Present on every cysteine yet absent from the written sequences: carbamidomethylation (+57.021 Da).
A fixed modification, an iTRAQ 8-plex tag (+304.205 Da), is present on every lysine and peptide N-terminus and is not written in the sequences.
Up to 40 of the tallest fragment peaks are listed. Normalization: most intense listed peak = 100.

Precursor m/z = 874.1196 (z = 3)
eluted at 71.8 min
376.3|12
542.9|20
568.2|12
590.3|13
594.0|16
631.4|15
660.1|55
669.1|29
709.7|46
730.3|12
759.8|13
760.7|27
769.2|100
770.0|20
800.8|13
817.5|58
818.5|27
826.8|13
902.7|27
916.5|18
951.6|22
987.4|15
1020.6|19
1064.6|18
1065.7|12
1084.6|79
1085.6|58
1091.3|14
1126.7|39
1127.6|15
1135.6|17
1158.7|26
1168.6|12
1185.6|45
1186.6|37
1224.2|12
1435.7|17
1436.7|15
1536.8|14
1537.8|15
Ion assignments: {"376.3": "b1", "542.9": "y10^2+", "631.4": "y5", "669.1": "b10^2+", "709.7": "b11-18^2+", "730.3": "y6", "769.2": "b12^2+", "817.5": "y7 or b13^2+", "902.7": "b15^2+", "916.5": "y8", "951.6": "b6", "987.4": "y9", "1064.6": "b7", "1065.7": "b7 isotope", "1084.6": "y10", "1085.6": "y10 isotope", "1135.6": "b8", "1168.6": "y11-17", "1185.6": "y11", "1186.6": "y11 isotope", "1435.7": "b11", "1436.7": "b11 isotope", "1536.8": "b12", "1537.8": "b12 isotope"}
Match: AEM[+15.9949]IDALANSVTPAVSVNNEVR
Probability correct: 0.99
Mods: oxidation on M3; Molecular formula: C103[13C]7H186N31[15N]O39S; Precursor error: -4.2 ppm; Cleavages seen: 12 of 21; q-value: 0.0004; Source protein: Transcription initiation factor TFIID subunit 2 (Taf2, F1LNY6); Order not fixed by the main ion series: E2-A6, N9-S10, N18-R22

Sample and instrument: The material is from Rattus rattus. Recorded for this sample: material: INS-1E insulinoma cells; strain: INS-1E. Protein digestion was performed with trypsin. The peptide ions were fragmented by CID; the mass spectrometer was LTQ Orbitrap Velos. MS2 resolution: low (0.5 m/z tolerance).